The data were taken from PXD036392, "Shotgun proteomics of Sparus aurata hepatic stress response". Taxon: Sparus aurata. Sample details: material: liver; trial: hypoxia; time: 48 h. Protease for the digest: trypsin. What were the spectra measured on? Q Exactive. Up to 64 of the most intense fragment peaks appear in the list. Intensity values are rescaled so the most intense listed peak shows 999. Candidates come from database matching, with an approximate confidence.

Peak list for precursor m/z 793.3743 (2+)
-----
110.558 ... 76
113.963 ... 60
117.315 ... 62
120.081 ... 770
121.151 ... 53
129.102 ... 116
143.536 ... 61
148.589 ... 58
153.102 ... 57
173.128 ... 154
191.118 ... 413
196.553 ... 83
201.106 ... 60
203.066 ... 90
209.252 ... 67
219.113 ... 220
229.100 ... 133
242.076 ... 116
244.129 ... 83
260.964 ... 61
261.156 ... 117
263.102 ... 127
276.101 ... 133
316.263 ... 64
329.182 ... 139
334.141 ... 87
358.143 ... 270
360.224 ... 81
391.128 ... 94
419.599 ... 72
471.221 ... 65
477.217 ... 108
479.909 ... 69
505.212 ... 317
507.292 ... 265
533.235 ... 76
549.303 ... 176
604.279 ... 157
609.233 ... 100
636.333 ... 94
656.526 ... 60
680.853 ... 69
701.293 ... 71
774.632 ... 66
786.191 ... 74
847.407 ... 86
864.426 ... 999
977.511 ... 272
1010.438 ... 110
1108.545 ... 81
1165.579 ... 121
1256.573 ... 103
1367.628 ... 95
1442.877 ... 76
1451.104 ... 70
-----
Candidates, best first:
  AFDSGMLPMEFVNK | 0.99
Bonds covered: 10 of 13 | Protein match: ATP-citrate synthase (ACLY, A0A671Y249) | Position in protein: 970-983 | Order taken from the database: A1-F2, P8-M9, N13-K14
Labelled peaks:
mz,ion
261.156,y2
360.224,y3
507.292,y4
636.333,y5
864.426,y7
977.511,y8
1108.545,y9
1165.579,y10
1367.628,y12
219.113,b2
334.141,b3
609.233,b6
129.102,y1-H2O
244.129,y2-NH3
847.407,y7-NH3
191.118,a2
201.106,PM-CO internal
203.066,DS internal
229.100,PM internal
263.102,FD internal
276.101,SGM internal
358.143,PME internal
391.128,DSGM internal
505.212,PMEF internal
604.279,PMEFV internal
120.081,immonium F